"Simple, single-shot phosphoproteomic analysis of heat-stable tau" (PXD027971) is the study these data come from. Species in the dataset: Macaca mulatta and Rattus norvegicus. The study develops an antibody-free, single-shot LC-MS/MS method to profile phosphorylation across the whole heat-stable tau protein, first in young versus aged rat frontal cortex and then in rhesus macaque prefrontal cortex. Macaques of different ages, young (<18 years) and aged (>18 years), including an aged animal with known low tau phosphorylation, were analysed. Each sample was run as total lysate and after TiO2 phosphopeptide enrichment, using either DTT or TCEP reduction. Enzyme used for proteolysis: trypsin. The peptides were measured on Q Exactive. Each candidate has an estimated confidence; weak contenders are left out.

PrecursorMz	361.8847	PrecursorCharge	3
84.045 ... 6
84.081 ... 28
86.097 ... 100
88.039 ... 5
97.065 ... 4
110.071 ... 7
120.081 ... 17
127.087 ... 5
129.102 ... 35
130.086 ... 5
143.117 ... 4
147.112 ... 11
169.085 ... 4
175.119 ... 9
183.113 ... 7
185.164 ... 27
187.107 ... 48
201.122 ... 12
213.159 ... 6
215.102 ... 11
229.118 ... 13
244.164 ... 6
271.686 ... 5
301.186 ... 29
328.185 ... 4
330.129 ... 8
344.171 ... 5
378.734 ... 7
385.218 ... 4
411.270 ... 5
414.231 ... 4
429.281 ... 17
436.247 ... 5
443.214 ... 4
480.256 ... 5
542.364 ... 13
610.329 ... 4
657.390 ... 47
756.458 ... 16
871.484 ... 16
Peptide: VLDVDIKGPK
Confidence: 99%
Modifications: none | Elemental formula: C49H86N12O15 | Calculated mass: 1082.6336 Da | Explained intensity: 86%
Fragment matches: 84.081 immonium K-NH3; 86.097 immonium L/I; 88.039 immonium D; 129.102 y_1-H2O; 130.086 y_1-NH3; 147.112 y_1; 185.164 a_2; 187.107 internal-DV-CO; 201.122 internal-LD-CO; 213.159 b_2; 215.102 internal-DV; 229.118 internal-LD; 244.164 y_2; 271.686 y_5²⁺; 301.186 y_3; 328.185 b_3; 330.129 internal-DVD; 378.734 y_7²⁺; 411.270 y_4-H2O; 414.231 internal-DIKG; 429.281 y_4; 436.247 y_8²⁺; 443.214 internal-LDVD; 542.364 y_5; 657.390 y_6; 756.458 y_7; 871.484 y_8